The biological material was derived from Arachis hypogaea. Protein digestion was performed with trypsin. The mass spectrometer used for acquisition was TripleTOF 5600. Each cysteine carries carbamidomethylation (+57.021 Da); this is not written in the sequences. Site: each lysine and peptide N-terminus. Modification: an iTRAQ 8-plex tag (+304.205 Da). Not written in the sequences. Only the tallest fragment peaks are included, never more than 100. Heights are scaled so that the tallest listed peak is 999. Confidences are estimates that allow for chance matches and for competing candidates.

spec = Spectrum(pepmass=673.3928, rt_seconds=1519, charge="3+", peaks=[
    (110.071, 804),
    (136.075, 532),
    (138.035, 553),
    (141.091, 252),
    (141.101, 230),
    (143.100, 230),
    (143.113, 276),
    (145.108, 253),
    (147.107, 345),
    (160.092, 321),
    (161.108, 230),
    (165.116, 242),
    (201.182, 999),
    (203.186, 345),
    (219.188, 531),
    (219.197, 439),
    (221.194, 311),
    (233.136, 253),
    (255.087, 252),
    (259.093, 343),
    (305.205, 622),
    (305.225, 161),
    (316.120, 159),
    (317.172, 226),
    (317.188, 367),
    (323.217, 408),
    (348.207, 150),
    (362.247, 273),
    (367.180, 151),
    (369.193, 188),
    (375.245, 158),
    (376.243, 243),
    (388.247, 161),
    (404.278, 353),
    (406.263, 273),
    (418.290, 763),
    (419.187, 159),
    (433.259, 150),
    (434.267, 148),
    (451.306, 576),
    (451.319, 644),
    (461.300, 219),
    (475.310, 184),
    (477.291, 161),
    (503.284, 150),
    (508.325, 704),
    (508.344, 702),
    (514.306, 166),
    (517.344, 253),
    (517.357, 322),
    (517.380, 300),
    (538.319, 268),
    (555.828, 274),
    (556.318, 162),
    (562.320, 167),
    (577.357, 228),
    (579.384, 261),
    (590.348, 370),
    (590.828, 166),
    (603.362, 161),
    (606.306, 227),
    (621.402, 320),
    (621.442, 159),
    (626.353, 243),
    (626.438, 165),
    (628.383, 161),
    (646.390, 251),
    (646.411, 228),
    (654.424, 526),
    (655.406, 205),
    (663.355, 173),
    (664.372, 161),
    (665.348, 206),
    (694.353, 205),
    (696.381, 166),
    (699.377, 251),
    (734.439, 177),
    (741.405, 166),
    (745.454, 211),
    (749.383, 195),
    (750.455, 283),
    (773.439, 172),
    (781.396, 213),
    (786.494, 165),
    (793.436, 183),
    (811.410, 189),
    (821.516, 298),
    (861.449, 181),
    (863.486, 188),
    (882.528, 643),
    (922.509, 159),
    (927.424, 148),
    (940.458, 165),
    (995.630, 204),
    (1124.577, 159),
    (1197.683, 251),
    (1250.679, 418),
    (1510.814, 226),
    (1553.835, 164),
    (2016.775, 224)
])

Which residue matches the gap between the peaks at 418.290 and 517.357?
The step is 99.067; valine (V) has residue mass 99.068 and matches it.

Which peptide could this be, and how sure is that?
IVHIDIDSAEIGK (confidence 99%)

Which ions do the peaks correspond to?
110.071	imm. H
375.245	b4-H2O^2
418.290	b1
451.319	y1
503.284	y7-H2O^2
508.344	y2
517.357	b2
555.828	b7^2
590.348	b8-H2O^2
626.438	a3
654.424	b3
699.377	b10^2
750.455	y4
821.516	y5
882.528	b5
995.630	b6
1197.683	b8
1510.814	b11